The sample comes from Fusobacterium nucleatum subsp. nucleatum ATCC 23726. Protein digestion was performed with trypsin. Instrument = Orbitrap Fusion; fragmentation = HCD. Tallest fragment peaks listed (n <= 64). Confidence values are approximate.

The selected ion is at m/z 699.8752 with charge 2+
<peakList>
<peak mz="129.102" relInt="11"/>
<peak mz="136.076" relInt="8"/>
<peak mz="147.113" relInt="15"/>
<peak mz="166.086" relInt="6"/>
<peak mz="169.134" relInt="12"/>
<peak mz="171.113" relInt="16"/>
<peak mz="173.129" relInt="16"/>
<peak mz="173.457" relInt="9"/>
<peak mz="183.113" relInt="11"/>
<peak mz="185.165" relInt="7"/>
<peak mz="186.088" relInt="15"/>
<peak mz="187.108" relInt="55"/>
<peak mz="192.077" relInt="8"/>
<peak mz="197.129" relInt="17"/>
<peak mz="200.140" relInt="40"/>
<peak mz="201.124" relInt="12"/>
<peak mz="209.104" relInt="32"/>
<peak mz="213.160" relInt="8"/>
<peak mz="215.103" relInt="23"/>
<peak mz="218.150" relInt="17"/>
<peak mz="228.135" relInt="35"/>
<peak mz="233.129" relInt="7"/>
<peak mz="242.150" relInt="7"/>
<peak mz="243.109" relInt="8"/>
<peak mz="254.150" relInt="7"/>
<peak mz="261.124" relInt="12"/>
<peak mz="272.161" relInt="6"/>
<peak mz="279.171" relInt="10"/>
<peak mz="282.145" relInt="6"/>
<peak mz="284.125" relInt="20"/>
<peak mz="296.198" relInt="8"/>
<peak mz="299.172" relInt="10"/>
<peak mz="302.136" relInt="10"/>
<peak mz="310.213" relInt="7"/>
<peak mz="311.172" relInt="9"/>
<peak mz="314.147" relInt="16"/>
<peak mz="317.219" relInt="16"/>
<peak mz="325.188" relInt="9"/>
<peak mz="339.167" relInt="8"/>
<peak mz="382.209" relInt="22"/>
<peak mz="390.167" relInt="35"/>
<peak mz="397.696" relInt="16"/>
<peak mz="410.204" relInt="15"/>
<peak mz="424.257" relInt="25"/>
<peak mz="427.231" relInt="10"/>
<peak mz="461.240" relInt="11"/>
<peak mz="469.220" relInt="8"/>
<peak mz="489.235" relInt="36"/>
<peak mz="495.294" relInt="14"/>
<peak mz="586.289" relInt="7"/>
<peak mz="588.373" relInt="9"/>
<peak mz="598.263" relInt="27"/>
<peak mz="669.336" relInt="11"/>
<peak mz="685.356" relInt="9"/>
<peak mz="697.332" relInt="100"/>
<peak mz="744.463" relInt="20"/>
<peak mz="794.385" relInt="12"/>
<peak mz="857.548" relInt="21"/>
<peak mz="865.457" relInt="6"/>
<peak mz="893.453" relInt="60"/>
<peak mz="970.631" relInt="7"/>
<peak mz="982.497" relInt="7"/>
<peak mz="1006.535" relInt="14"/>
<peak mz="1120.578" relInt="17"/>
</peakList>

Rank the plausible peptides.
{"AHPYEVPVINIF": "almost certain, 99%"}

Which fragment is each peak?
[(697.33, "b6+"), (893.45, "b8+"), (489.24, "internal-PYEV"), (390.17, "internal-PYE"), (209.10, "b2+"), (598.26, "b5+"), (424.26, "internal-PVIN"), (1120.58, "b10+"), (397.70, "b7++"), (1006.54, "b9+"), (794.39, "b7+"), (669.34, "a6+"), (279.17, "y2+"), (685.36, "internal-PYEVPV"), (469.22, "b4+"), (296.20, "internal-VPV"), (136.08, "immonium Y"), (586.29, "internal-PYEVP"), (310.21, "internal-PVI"), (166.09, "y1+"), (865.46, "a8+")]